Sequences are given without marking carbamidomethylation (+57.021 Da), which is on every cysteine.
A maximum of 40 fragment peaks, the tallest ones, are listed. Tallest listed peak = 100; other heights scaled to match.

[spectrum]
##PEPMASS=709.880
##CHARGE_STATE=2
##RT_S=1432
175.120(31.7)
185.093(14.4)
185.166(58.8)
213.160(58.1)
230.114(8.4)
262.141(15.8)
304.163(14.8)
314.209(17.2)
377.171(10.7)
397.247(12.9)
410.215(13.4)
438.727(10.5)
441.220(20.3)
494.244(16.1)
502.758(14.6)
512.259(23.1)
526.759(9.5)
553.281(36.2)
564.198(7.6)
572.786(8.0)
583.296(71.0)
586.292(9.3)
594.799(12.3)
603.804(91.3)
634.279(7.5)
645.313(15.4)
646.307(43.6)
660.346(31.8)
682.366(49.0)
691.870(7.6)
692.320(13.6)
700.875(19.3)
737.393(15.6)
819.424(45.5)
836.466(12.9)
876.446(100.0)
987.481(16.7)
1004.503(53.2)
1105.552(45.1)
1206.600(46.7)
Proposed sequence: VLTTQGHVAAHER - firm
PTMs: none
Calculated monoisotopic mass: 1417.7426 Da
Explained intensity: 85%
Backbone bonds with an ion: 12 of 12
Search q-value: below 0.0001
Neutral mass: 1417.745 Da
Residues the ladder does not order: none
Fragment ions: 175.120 = y1, 185.166 = a2, 213.160 = b2, 230.114 = int. TQ, 304.163 = y2, 314.209 = b3, 397.247 = b4-H2O, 410.215 = y7 2+, 438.727 = y8 2+, 441.220 = y3, 494.244 = y4-H2O, 502.758 = y9 2+, 512.259 = y4, 553.281 = y10 2+, 583.296 = y5, 594.799 = y11-H2O 2+, 603.804 = y11 2+, 660.346 = y12 2+, 682.366 = y6, 700.875 = parent-H2O 2+, 737.393 = b7, 819.424 = y7, 836.466 = b8, 876.446 = y8, 987.481 = y9-NH3, 1004.503 = y9, 1105.552 = y10, 1206.600 = y11

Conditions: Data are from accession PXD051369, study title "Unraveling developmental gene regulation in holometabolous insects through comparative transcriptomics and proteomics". The sample material stems from Bombyx mori. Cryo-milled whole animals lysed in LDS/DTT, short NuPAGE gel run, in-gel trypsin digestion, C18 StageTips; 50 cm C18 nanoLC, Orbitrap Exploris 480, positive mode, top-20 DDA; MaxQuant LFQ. Sample conditions: material: whole animal; time: pupa, day 3 post-pupation; stage: pupa. The proteins had been digested by trypsin. Mass spectrometer Orbitrap Exploris 480, fragmentation HCD.